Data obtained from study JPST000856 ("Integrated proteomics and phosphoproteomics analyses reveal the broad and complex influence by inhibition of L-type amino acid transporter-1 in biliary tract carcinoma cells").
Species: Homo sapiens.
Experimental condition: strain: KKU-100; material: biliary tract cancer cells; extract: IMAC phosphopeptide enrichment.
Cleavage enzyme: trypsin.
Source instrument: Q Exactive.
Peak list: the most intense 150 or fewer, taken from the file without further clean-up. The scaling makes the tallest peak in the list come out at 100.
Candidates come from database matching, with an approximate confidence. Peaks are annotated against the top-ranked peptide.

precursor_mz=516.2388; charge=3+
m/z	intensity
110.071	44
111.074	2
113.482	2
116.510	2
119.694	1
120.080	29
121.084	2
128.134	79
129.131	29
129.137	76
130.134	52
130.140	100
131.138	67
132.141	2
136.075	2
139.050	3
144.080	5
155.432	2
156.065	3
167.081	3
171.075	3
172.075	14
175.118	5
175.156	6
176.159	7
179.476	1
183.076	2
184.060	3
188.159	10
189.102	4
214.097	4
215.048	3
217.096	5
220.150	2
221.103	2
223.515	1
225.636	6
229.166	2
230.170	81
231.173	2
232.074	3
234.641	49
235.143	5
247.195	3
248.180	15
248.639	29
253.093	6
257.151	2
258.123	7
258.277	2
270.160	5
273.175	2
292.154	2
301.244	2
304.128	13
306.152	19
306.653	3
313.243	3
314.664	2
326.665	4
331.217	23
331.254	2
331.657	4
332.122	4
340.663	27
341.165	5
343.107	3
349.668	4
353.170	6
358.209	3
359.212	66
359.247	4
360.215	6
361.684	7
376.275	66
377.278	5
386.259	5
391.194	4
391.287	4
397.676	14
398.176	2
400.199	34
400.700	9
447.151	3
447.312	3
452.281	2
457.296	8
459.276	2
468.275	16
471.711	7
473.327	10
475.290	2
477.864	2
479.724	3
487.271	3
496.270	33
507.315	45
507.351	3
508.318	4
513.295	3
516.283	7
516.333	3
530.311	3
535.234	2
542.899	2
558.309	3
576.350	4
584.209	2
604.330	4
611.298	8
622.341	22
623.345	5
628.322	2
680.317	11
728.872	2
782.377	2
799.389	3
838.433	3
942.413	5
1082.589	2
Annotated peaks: imm(H) 110.071; imm(H)+i 111.074; imm(F) 120.080; imm(F)+i 121.084; reporter 128.134; reporter 129.131; reporter 129.137; reporter 130.134; reporter 130.140; reporter 131.138; reporter+i 132.141; intact tag 230.170; intact tag+i 231.173; b(2)^2 248.639; internal HD 253.093; b(3)^2 306.152; b(3)^2+i 306.653; a(1) 331.217; b(4)-98^2 340.663; b(4)-98^2+i 341.165; b(1) 359.212; y(1)-17 359.247; b(1)+i 360.215; y(1) 376.275; y(1)+i 377.278; a(2) 468.275; b(6)-98^2 471.711; b(2) 496.270; y(2) 507.315; y(2)+i 508.318; y(3)-18 604.330; b(3) 611.298; y(3) 622.341; y(3)+i 623.345; b(4)-98 680.317; y(5)-98 838.433; b(6)-98 942.413
Best hit: [TMT6plex]-EHDS[Phospho]FDMK[TMT6plex]
How sure: 99%
Modifications: a TMT 6/10/11-plex tag on the N-terminus, phosphorylation on S4 and a TMT 6/10/11-plex tag on K8; Elemental formula: C58[13C]8H102N13[15N]2O23PS; Precursor mass error: +0.3 ppm; Matched intensity: 71%; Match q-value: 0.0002; Protein: tRNA (32-2'-O)-methyltransferase regulator THADA (THADA, Q6YHU6); Protein positions: 1012-1019